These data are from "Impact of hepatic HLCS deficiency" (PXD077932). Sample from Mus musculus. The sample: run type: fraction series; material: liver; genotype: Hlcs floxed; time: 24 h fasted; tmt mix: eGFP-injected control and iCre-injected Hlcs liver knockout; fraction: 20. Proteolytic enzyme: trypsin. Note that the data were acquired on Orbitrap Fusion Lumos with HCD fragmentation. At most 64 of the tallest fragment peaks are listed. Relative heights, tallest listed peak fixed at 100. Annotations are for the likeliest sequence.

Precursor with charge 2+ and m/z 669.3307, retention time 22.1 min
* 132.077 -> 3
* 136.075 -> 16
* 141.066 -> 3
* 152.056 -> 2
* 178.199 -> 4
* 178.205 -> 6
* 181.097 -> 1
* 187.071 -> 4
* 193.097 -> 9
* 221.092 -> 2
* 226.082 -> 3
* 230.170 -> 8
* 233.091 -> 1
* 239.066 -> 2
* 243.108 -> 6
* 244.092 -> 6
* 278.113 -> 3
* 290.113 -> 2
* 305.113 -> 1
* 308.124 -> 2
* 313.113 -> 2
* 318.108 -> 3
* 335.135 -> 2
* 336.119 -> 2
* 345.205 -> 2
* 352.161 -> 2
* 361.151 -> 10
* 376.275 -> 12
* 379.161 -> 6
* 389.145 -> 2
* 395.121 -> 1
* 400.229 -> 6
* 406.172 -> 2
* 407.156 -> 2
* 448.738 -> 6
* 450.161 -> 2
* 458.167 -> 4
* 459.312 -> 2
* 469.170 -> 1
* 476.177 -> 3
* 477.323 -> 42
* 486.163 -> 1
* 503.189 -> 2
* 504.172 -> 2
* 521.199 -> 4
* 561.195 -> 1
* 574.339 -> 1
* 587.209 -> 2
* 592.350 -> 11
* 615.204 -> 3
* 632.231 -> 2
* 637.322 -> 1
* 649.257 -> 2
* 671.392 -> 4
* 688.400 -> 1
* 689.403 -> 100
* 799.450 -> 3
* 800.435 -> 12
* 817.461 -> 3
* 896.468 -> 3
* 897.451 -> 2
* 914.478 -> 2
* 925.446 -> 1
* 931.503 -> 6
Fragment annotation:
376.275 y1
477.323 y2
592.350 y3
689.403 y4
817.461 y5
931.503 y6
187.071 b2
244.092 b3
407.156 b4
521.199 b5
649.257 b6
459.312 y2-H2O
574.339 y3-H2O
671.392 y4-H2O
799.450 y5-H2O
800.435 y5-NH3
400.229 y5-H2O^2
914.478 y6-NH3
226.082 b3-H2O
389.145 b4-H2O
503.189 b5-H2O
504.172 b5-NH3
632.231 b6-NH3
379.161 a4
193.097 int(GY-CO)
221.092 int(GY)
243.108 int(NQ)
278.113 int(YN)
335.135 int(GYN)
336.119 int(DGY)
406.172 int(YNQ)
450.161 int(DGYN)
136.075 imm. Y
230.170 intact tag
Best hit: ADGYNQPDTK(tmt)
Confidence: secure, 99%
Could also be: none close
Molecular formula: C54[13C]4H89N14[15N]O21
Error: +0.5 ppm
Bonds covered: 8 of 9
Source protein: Heterogeneous nuclear ribonucleoprotein Q (Syncrip, Q7TMK9)
Protein's organism: Mus musculus
Neutral mass: 1336.647 Da